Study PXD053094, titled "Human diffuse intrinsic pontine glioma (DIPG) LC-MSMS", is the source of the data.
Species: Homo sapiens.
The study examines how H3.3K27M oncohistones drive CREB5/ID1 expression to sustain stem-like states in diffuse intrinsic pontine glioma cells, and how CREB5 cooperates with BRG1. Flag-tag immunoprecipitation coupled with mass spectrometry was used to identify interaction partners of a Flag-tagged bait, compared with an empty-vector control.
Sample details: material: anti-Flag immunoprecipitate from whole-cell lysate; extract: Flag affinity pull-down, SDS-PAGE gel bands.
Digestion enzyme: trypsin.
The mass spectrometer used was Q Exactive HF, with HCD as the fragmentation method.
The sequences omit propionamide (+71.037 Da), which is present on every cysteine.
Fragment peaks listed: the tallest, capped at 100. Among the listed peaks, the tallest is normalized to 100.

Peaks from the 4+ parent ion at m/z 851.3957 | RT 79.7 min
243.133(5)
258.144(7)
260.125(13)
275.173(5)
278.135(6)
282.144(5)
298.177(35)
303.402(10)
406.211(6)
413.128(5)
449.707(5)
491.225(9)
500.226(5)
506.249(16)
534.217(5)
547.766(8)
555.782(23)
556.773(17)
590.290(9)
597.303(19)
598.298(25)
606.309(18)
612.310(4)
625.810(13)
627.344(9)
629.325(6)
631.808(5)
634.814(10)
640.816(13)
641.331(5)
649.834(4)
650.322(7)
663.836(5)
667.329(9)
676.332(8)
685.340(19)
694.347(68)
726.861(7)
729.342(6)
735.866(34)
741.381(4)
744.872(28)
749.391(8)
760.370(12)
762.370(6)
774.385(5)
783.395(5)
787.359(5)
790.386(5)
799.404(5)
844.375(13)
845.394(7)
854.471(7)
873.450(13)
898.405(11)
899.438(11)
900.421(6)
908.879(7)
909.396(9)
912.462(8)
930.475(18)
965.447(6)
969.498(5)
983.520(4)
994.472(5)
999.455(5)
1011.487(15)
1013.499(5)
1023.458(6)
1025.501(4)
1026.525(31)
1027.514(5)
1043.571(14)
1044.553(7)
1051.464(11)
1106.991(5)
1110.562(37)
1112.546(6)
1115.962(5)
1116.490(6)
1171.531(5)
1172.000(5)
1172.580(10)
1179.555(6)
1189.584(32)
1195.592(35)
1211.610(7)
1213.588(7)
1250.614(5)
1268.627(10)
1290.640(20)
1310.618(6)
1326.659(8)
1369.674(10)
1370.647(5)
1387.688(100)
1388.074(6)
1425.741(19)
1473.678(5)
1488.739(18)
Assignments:
ion	m/z
y2-NH3	258.14
y2	275.17
y3	406.21
y10^2	598.30
b6-NH3	612.31
b6	629.33
y12^2	729.34
b7	760.37
y6	762.37
y14^2	844.38
b8	873.45
y7	899.44
y15^2	908.88
b9-H2O	912.46
b9	930.48
y16^2	965.45
b10-NH3	1026.53
y8	1027.51
b10	1043.57
y18^2	1051.46
y19-H2O^2	1106.99
y19^2	1115.96
y20-NH3^2	1172.00
b11	1172.58
y10	1195.59
y11	1310.62
b14	1473.68
Suggested sequence: KVTGNEMLGLEEGDLEDDFDPAQHDQLMQK (near certain)
PTMs: none; Theoretical neutral mass: 3401.5392 Da; Intensity explained: 24%; Bond coverage: 18 of 29; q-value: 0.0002; Protein: Protein KRI1 homolog (KRI1, Q8N9T8); Taxon: Homo sapiens; Observed mass: 3401.554 Da; Stretches of unproven order: K1-E6, G13-D14, P21-A22, D25-L27, Q29-K30